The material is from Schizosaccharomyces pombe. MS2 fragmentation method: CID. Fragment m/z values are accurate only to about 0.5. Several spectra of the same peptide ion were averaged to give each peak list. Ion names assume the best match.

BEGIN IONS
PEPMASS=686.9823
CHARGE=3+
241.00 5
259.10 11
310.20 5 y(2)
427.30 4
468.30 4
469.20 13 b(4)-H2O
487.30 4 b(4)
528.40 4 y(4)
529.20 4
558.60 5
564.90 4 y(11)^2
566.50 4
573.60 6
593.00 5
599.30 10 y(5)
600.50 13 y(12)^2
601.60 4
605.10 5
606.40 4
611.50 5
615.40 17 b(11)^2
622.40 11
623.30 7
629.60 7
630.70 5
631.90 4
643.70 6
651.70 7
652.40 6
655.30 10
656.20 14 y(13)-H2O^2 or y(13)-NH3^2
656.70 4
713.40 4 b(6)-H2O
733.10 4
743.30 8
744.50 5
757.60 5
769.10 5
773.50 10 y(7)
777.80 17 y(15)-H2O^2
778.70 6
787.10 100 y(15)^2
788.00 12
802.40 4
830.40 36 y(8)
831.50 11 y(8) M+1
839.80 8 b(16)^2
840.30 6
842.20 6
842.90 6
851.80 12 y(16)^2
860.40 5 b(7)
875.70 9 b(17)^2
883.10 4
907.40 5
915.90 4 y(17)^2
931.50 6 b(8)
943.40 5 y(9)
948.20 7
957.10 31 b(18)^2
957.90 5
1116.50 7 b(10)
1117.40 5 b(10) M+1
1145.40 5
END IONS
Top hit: EVEEPFEAGQIGSSAM[Oxidation]AYK
Confidence: secure, 99%
Chemical formula: C89H135N21O33S
Explained intensity: 61%
Bond coverage: 13 of 18
From protein: Adenylosuccinate lyase (ade8, O60105)
Residues: 274-292
Stretches of unproven order: E1-V2, P5-E7, G9-Q10